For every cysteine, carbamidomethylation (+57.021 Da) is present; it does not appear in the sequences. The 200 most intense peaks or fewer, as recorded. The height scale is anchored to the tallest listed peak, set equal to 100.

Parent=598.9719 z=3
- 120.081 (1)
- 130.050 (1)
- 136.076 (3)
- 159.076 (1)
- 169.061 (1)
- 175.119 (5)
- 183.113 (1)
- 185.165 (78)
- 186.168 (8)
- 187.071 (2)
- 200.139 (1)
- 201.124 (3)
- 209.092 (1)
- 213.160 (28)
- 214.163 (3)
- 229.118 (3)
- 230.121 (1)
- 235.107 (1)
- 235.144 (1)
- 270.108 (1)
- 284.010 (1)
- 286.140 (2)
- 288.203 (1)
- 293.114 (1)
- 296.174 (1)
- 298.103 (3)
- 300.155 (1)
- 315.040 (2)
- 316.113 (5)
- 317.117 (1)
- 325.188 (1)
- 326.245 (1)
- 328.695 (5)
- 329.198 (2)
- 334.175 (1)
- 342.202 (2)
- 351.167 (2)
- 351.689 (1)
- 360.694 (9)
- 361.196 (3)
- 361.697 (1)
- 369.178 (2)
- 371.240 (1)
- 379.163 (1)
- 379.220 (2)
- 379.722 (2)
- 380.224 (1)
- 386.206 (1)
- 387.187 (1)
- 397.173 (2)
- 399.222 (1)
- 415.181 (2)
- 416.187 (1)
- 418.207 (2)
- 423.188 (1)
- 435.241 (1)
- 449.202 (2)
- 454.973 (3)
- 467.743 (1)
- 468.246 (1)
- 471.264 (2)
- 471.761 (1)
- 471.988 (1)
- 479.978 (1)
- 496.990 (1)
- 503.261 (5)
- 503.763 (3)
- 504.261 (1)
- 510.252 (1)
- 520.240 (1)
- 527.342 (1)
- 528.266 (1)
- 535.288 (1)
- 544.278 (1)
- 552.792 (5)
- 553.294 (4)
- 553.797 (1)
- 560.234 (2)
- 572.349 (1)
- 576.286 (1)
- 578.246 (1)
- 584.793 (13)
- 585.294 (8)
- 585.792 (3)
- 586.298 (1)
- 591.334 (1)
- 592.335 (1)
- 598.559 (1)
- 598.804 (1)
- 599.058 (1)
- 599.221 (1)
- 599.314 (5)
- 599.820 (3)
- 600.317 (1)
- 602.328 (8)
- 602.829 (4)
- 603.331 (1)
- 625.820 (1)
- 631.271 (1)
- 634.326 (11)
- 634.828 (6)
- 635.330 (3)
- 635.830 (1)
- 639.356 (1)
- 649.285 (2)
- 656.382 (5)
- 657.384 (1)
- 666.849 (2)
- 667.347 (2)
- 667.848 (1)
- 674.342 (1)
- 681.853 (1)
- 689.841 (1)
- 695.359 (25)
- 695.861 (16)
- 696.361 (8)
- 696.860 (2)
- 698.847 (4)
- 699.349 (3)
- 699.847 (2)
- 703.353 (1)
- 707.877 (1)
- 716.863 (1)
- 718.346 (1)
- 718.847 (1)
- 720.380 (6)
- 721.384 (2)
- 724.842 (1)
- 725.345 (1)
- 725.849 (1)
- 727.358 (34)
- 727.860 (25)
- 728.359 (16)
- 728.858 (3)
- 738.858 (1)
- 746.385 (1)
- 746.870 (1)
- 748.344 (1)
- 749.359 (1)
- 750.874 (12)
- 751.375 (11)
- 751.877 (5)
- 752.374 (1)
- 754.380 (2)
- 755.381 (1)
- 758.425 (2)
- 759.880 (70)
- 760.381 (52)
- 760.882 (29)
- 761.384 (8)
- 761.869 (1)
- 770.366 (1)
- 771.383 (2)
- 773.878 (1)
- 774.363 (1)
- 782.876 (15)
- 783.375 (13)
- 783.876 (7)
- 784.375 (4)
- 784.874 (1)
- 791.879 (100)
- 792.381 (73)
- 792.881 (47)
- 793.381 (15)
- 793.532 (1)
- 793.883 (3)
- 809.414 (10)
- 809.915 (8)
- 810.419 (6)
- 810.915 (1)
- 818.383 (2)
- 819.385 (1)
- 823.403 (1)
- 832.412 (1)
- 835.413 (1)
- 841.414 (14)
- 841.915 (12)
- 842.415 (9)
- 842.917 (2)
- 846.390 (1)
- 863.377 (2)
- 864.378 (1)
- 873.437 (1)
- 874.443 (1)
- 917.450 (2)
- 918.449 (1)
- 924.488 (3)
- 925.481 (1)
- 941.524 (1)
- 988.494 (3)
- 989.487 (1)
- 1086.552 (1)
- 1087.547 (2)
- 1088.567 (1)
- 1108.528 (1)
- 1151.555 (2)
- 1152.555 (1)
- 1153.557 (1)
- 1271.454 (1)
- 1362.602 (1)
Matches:
1) LVEGEVYAVDERM[+15.9949]LR (very high)
Mods: oxidation on M13 | Precursor mass error: -2.4 ppm | Explained intensity: 90% | Bond coverage: 14 of 14 | Species: Homo sapiens | Order not shown by the fragments: none
Fragment assignments:
136.076  imm. Y
159.076  int. EG-CO
169.061  int. EG-H2O
175.119  y1
185.165  a2
186.168  a2+i
187.071  int. EG
201.124  int. VE-CO
213.160  b2
214.163  b2+i
229.118  int. VE
230.121  int. VE+i
235.107  int. YA
286.140  int. VEG
288.203  y2
296.174  y4²⁺
298.103  int. EGE-H2O
316.113  int. EGE
317.117  int. EGE+i
328.695  y5-CH4SO²⁺
329.198  y5-CH4SO²⁺+i
334.175  int. VYA
342.202  b3
351.689  y5-H2O²⁺
360.694  y5²⁺
361.196  y5²⁺+i
361.697  y5²⁺+2i
371.240  y3-CH4SO
386.206  y6-CH4SO²⁺
399.222  b4
415.181  int. VEGE
416.187  int. VEGE+i
418.207  y6²⁺
435.241  y3
449.202  int. GEVY
467.743  y7²⁺
468.246  y7²⁺+i
471.264  y8-CH4SO²⁺
503.261  y8²⁺
503.763  y8²⁺+i
504.261  y8²⁺+2i
510.252  b5-H2O
527.342  y4-CH4SO
528.266  b5
552.792  y9-CH4SO²⁺
553.294  y9-CH4SO²⁺+i
553.797  y9-CH4SO²⁺+2i
584.793  y9²⁺
585.294  y9²⁺+i
585.792  y9²⁺+2i
586.298  y9²⁺+3i
591.334  y4
592.335  y4+i
602.328  y10-CH4SO²⁺
602.829  y10-CH4SO²⁺+i
603.331  y10-CH4SO²⁺+2i
634.326  y10²⁺
634.828  y10²⁺+i
635.330  y10²⁺+2i
635.830  y10²⁺+3i
656.382  y5-CH4SO
657.384  y5-CH4SO+i
666.849  y11-CH4SO²⁺
667.347  y11-CH4SO²⁺+i
667.848  y11-CH4SO²⁺+2i
689.841  y11-H2O²⁺
695.359  y12-CH4SO²⁺
695.861  y12-CH4SO²⁺+i
696.361  y12-CH4SO²⁺+2i
696.860  y12-CH4SO²⁺+3i
698.847  y11²⁺
699.349  y11²⁺+i
699.847  y11²⁺+2i
703.353  y5-NH3
718.346  y12-H2O²⁺
718.847  y12-H2O²⁺+i
720.380  y5
721.384  y5+i
727.358  y12²⁺
727.860  y12²⁺+i
728.359  y12²⁺+2i
728.858  y12²⁺+3i
759.880  y13-CH4SO²⁺
760.381  y13-CH4SO²⁺+i
760.882  y13-CH4SO²⁺+2i
761.384  y13-CH4SO²⁺+3i
782.876  y13-H2O²⁺
783.375  y13-H2O²⁺+i
783.876  y13-H2O²⁺+2i
784.375  y13-H2O²⁺+3i
791.879  y13²⁺
792.381  y13²⁺+i
792.881  y13²⁺+2i
793.381  y13²⁺+3i
809.414  y14-CH4SO²⁺
809.915  y14-CH4SO²⁺+i
810.419  y14-CH4SO²⁺+2i
810.915  y14-CH4SO²⁺+3i
818.383  y6-NH3
819.385  y6-NH3+i
832.412  y14-H2O²⁺
835.413  y6
841.414  y14²⁺
841.915  y14²⁺+i
842.415  y14²⁺+2i
842.917  y14²⁺+3i
917.450  y7-NH3
918.449  y7-NH3+i
988.494  y8-NH3
1151.555  y9-NH3
1152.555  y9-NH3+i
1153.557  y9-NH3+2i

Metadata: The analysed material came from Homo sapiens. Digestion protease: trypsin. Fragmentation method: HCD.